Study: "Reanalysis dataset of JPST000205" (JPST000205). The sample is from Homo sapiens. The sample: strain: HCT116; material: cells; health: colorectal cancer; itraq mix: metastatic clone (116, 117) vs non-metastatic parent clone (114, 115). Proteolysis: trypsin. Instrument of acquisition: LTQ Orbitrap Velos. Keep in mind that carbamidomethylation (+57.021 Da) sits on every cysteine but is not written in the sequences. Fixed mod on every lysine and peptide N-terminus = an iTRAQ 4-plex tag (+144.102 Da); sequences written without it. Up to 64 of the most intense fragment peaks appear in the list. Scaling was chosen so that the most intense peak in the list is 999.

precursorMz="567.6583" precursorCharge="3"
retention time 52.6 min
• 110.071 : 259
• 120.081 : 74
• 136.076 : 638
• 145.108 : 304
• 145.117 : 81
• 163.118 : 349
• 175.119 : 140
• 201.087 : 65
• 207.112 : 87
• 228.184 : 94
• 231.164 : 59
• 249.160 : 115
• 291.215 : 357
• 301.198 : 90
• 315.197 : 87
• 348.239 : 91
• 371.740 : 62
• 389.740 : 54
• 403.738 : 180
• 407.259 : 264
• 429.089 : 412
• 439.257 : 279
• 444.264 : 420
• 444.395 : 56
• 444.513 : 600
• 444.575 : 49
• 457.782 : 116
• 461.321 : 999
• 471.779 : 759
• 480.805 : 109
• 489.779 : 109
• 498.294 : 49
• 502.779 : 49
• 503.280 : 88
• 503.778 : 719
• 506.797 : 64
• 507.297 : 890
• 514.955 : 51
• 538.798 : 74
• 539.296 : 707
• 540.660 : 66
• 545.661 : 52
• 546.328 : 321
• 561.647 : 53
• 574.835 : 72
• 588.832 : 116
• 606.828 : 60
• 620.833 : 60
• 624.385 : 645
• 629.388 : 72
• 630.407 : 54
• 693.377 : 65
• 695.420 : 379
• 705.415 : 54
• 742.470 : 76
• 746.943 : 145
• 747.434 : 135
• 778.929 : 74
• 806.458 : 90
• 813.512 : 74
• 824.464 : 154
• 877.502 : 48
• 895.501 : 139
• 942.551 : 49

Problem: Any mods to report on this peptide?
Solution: Yes, specifically oxidation on M1.

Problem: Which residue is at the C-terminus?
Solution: K (lysine).

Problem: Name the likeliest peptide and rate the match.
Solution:
  M[Oxidation]KEIAEAYLGK (0.99)

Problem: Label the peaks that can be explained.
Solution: 461.321 -> y3, 503.778 -> b6++, 539.296 -> b7++, 624.385 -> y4, 136.076 -> imm(Y), 695.420 -> y5, 291.215 -> y1, 546.328 -> b2-H2O, 145.108 -> whole tag, 439.257 -> b5++, 403.738 -> b4++, 824.464 -> y6, 895.501 -> y7, 348.239 -> y2, 742.470 -> b4-CH4SO, 813.512 -> b5-CH4SO, 629.388 -> b3-CH4SO, 201.087 -> internal AE, 620.833 -> b8++, 231.164 -> y3++, 705.415 -> y10++, 942.551 -> b6-CH4SO, 877.502 -> b5

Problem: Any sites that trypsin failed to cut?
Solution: The enzyme failed to cut after K2, giving a count of 1.

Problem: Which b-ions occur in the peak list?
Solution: b4, b5, b6, b7 and b8.